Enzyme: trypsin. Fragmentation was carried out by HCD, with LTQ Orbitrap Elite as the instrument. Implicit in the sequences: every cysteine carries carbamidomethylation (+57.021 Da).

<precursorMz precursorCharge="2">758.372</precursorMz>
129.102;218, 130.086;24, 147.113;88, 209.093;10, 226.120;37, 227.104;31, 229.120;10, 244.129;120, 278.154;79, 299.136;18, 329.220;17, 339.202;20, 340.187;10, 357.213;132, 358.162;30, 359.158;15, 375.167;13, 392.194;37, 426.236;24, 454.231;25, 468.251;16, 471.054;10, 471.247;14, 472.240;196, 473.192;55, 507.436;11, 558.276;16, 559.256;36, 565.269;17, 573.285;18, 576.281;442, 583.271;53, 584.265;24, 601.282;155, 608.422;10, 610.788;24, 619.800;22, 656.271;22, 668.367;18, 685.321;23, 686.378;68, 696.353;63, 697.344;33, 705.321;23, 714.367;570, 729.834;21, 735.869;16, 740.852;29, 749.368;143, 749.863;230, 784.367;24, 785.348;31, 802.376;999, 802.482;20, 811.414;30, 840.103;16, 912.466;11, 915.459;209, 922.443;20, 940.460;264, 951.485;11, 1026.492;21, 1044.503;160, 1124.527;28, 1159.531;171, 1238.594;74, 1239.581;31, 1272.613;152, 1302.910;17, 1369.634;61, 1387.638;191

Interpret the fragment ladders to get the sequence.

Precursor (2+) at m/z 758.372: neutral mass 1514.729 Da.

y ions in order from the C-terminus, measured from water plus a proton (19.018):
y1 147.113: +128.095 = K
y2 278.154: +131.041 = M
y3 392.194: +114.040 = N
y5 576.281: +184.087 = a gap that fits P + S (order open)
y6 705.321: +129.040 = E
y7 802.376: +97.055 = P
y8 915.459: +113.083 = L/I
y9 1044.503: +129.044 = E
y10 1159.531: +115.028 = D
y11 1272.613: +113.082 = L/I
y12 1387.638: +115.025 = D
Subtracting the last y ion from MH+: 128.10 = K

Start at 1.007 (a proton) and follow the b series from the N-terminus:
b2 244.129: +243.122 = a gap that fits D + K, or R + S (order open)
b3 357.213: +113.084 = L/I
b4 472.240: +115.027 = D
b5 601.282: +129.042 = E
b6 714.367: +113.085 = L/I
b7 811.414: +97.047 = P
b8 940.460: +129.046 = E
b(n) 1238.594: +298.134 = an unassigned stretch
b(n) 1369.634: +131.040 = M
The last b ion falls 128.09 short of MH+ minus water, which corresponds to K

Sequence with mass gaps: KDLDELPE<gap 184.087>NMK. Any L could be I.

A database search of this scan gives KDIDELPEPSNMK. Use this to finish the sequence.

The gap of 184.087 is PS, calculated 184.085.
Peptide mass: 1514.729 Da (calculated).

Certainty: firm
Fragment matches: 147.113 (y1), 278.154 (y2), 392.194 (y3), 576.281 (y5), 705.321 (y6), 802.376 (y7), 915.459 (y8), 1044.503 (y9), 1159.531 (y10), 1272.613 (y11), 1387.638 (y12), 244.129 (b2), 357.213 (b3), 472.240 (b4), 601.282 (b5), 714.367 (b6), 811.414 (b7), 940.460 (b8), 1238.594 (b11), 619.800 (b11++), 1369.634 (b12), 685.321 (b12++), 129.102 (y1-H2O), 130.086 (y1-NH3), 375.167 (y3-NH3), 558.276 (y5-H2O), 559.256 (y5-NH3), 784.367 (y7-H2O), 785.348 (y7-NH3), 1026.492 (y9-H2O), 226.120 (b2-H2O), 227.104 (b2-NH3), 339.202 (b3-H2O), 340.187 (b3-NH3), 454.231 (b4-H2O), 583.271 (b5-H2O), 696.353 (b6-H2O), 697.344 (b6-NH3), 922.443 (b8-H2O), 610.788 (b11-H2O++), 329.220 (a3), 573.285 (a5), 912.466 (a8), 749.368 (prec-H2O++), 749.863 (prec-NH3++), 229.120 (DI internal), 299.136 (PSN internal), 358.162 (IDE internal), 471.247 (IDEL internal), 656.271 (PEPSNM internal)